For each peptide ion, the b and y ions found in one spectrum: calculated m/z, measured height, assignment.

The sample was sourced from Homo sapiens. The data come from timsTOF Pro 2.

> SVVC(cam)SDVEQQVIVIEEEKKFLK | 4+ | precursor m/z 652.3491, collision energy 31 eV
533.239	4307 "b5"
631.871	3230 "y10 2+"
648.266	7847 "b6"
688.413	3538 "y11 2+"
801.977	1692 "y13 2+"
1050.583	8613 "y8"
1132.494	1538 "b10"
1161.106	4153 "y19 2+"
1163.667	10000 "y9"

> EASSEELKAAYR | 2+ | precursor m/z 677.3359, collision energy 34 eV
409.219	3164 "y3"
480.257	5571 "y4"
608.352	4683 "y5"
633.236	3672 "b6"
721.436	10000 "y6"
850.478	5698 "y7"
945.452	2913 "b9"
979.521	5571 "y8"
1153.585	1266 "y10"

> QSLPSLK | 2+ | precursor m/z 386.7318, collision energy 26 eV
216.098	3433 "b2"
329.182	2781 "b3"
347.229	2959 "y3"
444.282	10000 "y4"
557.366	2130 "y5"

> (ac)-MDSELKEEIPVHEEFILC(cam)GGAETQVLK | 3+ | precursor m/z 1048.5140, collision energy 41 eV
505.160	6831 "b4"
618.244	5332 "b5"
717.414	10000 "y6"
854.890	1666 "b14 2+"
902.494	1666 "y9"
984.967	6831 "b16 2+"
1014.017	6001 "y18 2+"
1041.509	6333 "b17 2+"
1062.525	3667 "y10"
1070.559	6665 "y19 2+"
1117.508	4167 "b9"
1121.524	7168 "b18 2+"
1175.609	1666 "y11"
1178.545	6831 "b20 2+"
1199.602	1833 "y21 2+"
1214.561	3333 "b10"
1278.585	1833 "b22 2+"
1288.693	4167 "y12"

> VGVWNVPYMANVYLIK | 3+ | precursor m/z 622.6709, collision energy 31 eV
373.281	10000 "y3"
536.344	1448 "y4"
556.288	1578 "b5"
606.328	3684 "y10 2+"
635.413	1316 "y5"
655.356	1974 "b6"
655.862	1842 "y11 2+"
749.456	4080 "y6"
752.409	1316 "b7"
820.493	4604 "y7"
915.472	5000 "b8"
951.533	4343 "y8"
1114.597	3289 "y9"
1211.649	6055 "y10"

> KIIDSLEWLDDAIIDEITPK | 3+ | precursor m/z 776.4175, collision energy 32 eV
244.166	3730 "y2"
345.213	6719 "y3"
355.270	1642 "b3"
458.297	4180 "y4"
464.771	3879 "y8 2+"
470.297	10000 "b4"
493.271	8062 "b8 2+"
549.813	6567 "b9 2+"
587.340	6416 "y5"
607.327	1642 "b10 2+"
664.840	7314 "b11 2+"
670.413	5820 "b6"
700.359	3730 "b12 2+"
702.367	5972 "y6"
756.901	5371 "b13 2+"
764.898	1493 "y13 2+"
799.456	1940 "b7"
815.451	5674 "y7"
928.535	6270 "y8"
985.535	2239 "b8"
992.020	2239 "b17 2+"
999.572	4180 "y9"
1098.619	6567 "b9"
1114.599	4031 "y10"
1213.646	4329 "b10"
1229.626	6865 "y11"
1328.673	1493 "b11"
1342.710	1493 "y12"
1399.710	3135 "b12"

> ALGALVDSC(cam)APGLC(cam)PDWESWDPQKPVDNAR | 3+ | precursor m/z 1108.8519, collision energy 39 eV
313.187	4265 "b4"
360.199	1765 "y3"
426.271	1617 "b5"
512.780	5586 "y9 2+"
525.340	3381 "b6"
640.366	5000 "b7"
671.347	1471 "y6"
799.442	3823 "y7"
864.410	3381 "y14 2+"
887.429	3381 "b9"
958.466	8970 "b10"
1024.553	3088 "y9"
1184.045	6763 "y20 2+"
1219.563	7500 "y21 2+"
1225.625	1617 "b13"
1299.579	3823 "y22 2+"
1343.095	1617 "y23 2+"
1385.655	3530 "b14"
1400.608	10000 "y24 2+"
1450.142	6914 "y25 2+"
1506.684	4412 "y26 2+"

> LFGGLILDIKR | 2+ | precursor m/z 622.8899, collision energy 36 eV
261.160	1299 "b2"
303.214	3118 "y2"
318.181	2598 "b3"
375.203	5454 "b4"
416.298	10000 "y3"
488.287	5713 "b5"
531.325	7534 "y4"
644.409	8701 "y5"
757.493	6362 "y6"
870.577	3247 "y7"
927.599	3118 "y8"
984.620	8311 "y9"
1131.688	3247 "y10"

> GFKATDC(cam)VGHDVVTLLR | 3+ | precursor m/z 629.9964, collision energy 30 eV
333.192	7251 "b3"
404.229	2749 "b4"
476.782	6626 "y8 2+"
502.335	2625 "y4"
537.245	1750 "b10 2+"
554.827	7998 "y10 2+"
594.759	4375 "b11 2+"
601.403	3000 "y5"
620.304	2625 "b6"
634.843	1250 "y11 2+"
644.293	3125 "b12 2+"
693.827	1375 "b13 2+"
700.472	1750 "y6"
742.880	2500 "y13 2+"
778.398	1250 "y14 2+"
815.499	5127 "y7"
842.446	10000 "y15 2+"
879.403	5498 "b8"
952.557	1500 "y8"
1009.579	1250 "y9"

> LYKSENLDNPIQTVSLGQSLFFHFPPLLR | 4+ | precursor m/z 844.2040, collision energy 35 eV
405.250	2612 "b3"
440.264	2462 "y7 2+"
482.243	2313 "b8 2+"
498.340	895 "y4"
539.264	9028 "b9 2+"
587.791	6118 "b10 2+"
595.393	3433 "y5"
621.324	1940 "b5"
644.333	2015 "b11 2+"
687.390	3208 "y11 2+"
735.367	2910 "b6"
742.461	7910 "y6"
751.419	821 "y12 2+"
758.886	746 "b13 2+"
779.930	1940 "y13 2+"
836.472	1865 "y14 2+"
848.451	1567 "b7"
851.936	1493 "b15 2+"
879.520	2388 "y7"
879.988	4553 "y15 2+"
929.522	1716 "y16 2+"
936.989	3059 "b17 2+"
963.478	3730 "b8"
980.046	10000 "y17 2+"
1026.588	1791 "y8"
1044.075	8281 "y18 2+"
1044.534	895 "b19 2+"
1077.521	1642 "b9"
1100.618	3806 "y19 2+"
1173.657	2313 "y9"
1174.574	2612 "b10"
1206.165	6045 "y21 2+"
1287.658	6719 "b11"
1373.773	746 "y11"
1558.853	746 "y13"